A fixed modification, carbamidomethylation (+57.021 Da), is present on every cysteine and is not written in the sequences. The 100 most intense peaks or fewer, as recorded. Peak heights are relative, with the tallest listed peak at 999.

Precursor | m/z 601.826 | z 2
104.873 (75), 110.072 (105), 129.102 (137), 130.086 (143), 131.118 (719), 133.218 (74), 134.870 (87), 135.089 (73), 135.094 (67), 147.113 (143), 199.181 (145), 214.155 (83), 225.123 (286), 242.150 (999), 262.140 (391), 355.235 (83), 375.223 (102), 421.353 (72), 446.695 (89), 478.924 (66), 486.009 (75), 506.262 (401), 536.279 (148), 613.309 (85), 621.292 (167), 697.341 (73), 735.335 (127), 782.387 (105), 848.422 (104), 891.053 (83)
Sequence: LQLIEELCGK - fairly high, 90%
Modifications: only the fixed ones
Formula: C52H91N13O17S
Backbone bonds with an ion: 4 of 9
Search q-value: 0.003
Protein: Nesprin-1 (Syne1, Q6ZWR6)
Residues: 1078-1087
Neutral mass: 1201.637 Da
Stretches of unproven order: L1-Q2, E5-G9
Matched peaks: 129.102 = y1-H2O+, 130.086 = y1-NH3+, 147.113 = y1+, 214.155 = a2+, 225.123 = b2-NH3+, 242.150 = b2+, 355.235 = b3+, 536.279 = y9-H2O++, 735.335 = y6+, 848.422 = y7+

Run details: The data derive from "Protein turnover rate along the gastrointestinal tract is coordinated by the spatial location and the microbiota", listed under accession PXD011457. Source organism: Mus musculus. Conditions of this sample: treatment: germ-free. The proteins underwent trypsin digestion. Frag. method: HCD.